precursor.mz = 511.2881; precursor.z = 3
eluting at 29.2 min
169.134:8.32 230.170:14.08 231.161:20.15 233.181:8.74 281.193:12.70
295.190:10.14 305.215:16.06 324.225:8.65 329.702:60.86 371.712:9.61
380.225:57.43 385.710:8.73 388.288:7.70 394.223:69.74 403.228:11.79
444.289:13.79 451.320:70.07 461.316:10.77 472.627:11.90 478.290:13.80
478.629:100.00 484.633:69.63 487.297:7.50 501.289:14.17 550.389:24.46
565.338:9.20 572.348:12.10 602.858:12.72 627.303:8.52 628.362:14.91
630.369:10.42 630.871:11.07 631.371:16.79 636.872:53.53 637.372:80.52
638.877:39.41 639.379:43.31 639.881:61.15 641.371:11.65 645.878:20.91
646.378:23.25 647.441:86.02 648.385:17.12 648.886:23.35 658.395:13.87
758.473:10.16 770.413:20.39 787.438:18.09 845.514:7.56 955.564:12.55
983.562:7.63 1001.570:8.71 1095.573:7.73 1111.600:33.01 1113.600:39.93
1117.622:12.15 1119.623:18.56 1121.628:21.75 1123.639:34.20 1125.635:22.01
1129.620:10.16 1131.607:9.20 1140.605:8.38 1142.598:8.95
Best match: (tmtpro)-RQS(ph)EPVK(tmtpro), probability 99%
Modifications: a TMTpro tag on the N-terminus, phosphorylation on S3 and a TMTpro tag on K7
Formula: C51[13C]14H113N14[15N]4O21P
Share of listed intensity explained: 35%
Source protein: Pleckstrin homology domain-containing family G member 2 (PLEKHG2, Q9H7P9)
Neutral mass: 1530.842 Da
Marked peaks:
231.161,b1²⁺
295.190,b2²⁺
305.215,tag ion
324.225,y3²⁺
329.702,b3-H3PO4²⁺
394.223,b4-H3PO4²⁺
451.320,y1
461.316,b1
478.629,p-H3PO4³⁺
550.389,y2
572.348,b2-NH3
647.441,y3
658.395,b3-H3PO4
758.473,y4-H2O
787.438,b4-H3PO4
983.562,b6-H3PO4

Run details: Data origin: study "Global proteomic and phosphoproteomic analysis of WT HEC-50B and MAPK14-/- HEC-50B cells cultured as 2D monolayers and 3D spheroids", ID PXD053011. The sample derives from Homo sapiens. Conditions of this sample: strain: HEC-50B; material: cells; time: 12 days culture; extract: phosphopeptides (Fe-NTA enrichment); mixed conditions: wild type and MAPK14 knockout, 2D monolayer and 3D spheroid; fraction: 3. Proteolytic enzyme: trypsin. Spectra were acquired by HCD fragmentation; the instrument was Orbitrap Exploris 480.